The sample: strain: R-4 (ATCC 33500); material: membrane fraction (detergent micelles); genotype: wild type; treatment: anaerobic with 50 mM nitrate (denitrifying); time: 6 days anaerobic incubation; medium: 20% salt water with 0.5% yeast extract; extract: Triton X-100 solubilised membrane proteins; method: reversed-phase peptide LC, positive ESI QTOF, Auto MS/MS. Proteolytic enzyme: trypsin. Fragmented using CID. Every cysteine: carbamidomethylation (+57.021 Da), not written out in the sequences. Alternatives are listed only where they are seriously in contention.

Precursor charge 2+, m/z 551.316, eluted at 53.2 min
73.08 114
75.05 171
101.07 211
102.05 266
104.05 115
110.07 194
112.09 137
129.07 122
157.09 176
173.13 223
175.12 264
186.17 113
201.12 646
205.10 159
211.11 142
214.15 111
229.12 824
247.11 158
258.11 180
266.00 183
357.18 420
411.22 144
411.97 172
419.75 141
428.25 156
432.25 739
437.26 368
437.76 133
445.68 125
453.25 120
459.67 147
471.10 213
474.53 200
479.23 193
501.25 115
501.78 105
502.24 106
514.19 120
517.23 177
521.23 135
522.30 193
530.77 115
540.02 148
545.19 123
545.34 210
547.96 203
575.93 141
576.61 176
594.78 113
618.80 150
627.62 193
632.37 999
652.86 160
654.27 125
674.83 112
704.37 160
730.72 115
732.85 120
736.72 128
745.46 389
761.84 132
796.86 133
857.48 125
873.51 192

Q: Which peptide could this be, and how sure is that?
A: VEQISISGIR [0.99]

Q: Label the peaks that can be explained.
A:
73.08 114 unknown
75.05 171 unknown
101.07 211 imm(Q)
102.05 266 imm(E)
104.05 115 unknown
110.07 194 unknown
112.09 137 imm(R-NH3)
129.07 122 unknown
157.09 176 unknown
173.13 223 unknown
175.12 264 y1
186.17 113 unknown
201.12 646 a2
205.10 159 unknown
211.11 142 b2-H2O
214.15 111 unknown
229.12 824 b2
247.11 158 unknown
258.11 180 internal-EQ
266.00 183 unknown
357.18 420 b3
411.22 144 unknown
411.97 172 unknown
419.75 141 unknown
428.25 156 y8-H2O++
432.25 739 y4
437.26 368 y8++
437.76 133 unknown
445.68 125 unknown
453.25 120 unknown
459.67 147 unknown
471.10 213 unknown
474.53 200 unknown
479.23 193 unknown
501.25 115 unknown
501.78 105 y9++
502.24 106 unknown
514.19 120 unknown
517.23 177 unknown
521.23 135 unknown
522.30 193 unknown
530.77 115 unknown
540.02 148 unknown
545.19 123 unknown
545.34 210 y5
547.96 203 unknown
575.93 141 unknown
576.61 176 unknown
594.78 113 unknown
618.80 150 unknown
627.62 193 unknown
632.37 999 y6
652.86 160 unknown
654.27 125 unknown
674.83 112 unknown
704.37 160 unknown
730.72 115 unknown
732.85 120 unknown
736.72 128 unknown
745.46 389 y7
761.84 132 unknown
796.86 133 unknown
857.48 125 unknown
873.51 192 y8

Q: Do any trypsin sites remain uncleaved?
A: Missed cleavages: none.